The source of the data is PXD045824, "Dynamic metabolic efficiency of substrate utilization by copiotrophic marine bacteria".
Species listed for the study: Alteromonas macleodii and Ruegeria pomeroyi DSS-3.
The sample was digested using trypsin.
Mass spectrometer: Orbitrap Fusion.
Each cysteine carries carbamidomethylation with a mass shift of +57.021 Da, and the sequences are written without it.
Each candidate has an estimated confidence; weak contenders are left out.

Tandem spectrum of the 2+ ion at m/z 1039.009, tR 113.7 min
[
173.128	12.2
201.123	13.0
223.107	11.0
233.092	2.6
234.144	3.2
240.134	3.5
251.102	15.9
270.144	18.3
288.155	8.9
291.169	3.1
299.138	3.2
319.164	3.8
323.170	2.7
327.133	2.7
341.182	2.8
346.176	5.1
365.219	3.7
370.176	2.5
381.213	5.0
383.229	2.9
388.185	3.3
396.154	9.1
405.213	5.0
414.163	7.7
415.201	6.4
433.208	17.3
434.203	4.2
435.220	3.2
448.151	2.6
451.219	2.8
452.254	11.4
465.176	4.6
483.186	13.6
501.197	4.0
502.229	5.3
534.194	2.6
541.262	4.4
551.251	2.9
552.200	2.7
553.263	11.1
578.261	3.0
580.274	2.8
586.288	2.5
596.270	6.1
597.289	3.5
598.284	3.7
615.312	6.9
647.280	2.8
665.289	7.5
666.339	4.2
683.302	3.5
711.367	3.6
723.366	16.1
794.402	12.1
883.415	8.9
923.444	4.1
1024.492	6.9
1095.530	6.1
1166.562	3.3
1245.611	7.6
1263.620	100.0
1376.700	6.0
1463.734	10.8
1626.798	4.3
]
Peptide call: SISYYSIPAATEAGLGDFSK [99%]
Mods: none
Elemental formula: C94H141N21O32
Calculated mass: 2076.0052 Da
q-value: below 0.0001
From protein: Aconitate hydratase (acnA, Q5LR20)
Protein positions: 22-41
Taxon: Ruegeria pomeroyi
Order not shown by the fragments: S1-I2, G16-D17, S19-K20
Assignments:
a2 173.128
b2 201.123
int SY-28 223.107
int SY-18 233.092
y2 234.144
int PAA 240.134
int SY 251.102
b3-18 270.144
b3 288.155
int YY-28 299.138
int YY 327.133
int PAAT 341.182
y3 381.213
int SYY-18 396.154
int SYY 414.163
b4-18 433.208
b4 451.219
int SYYS 501.197
int PAATEA 541.262
y5 553.263
b5-18 596.270
y6 666.339
b6-18 683.302
y7 723.366
y8 794.402
y9 923.444
y10 1024.492
y11 1095.530
y12 1166.562
y13-18 1245.611
y13 1263.620
y14 1376.700
y15 1463.734
y16 1626.798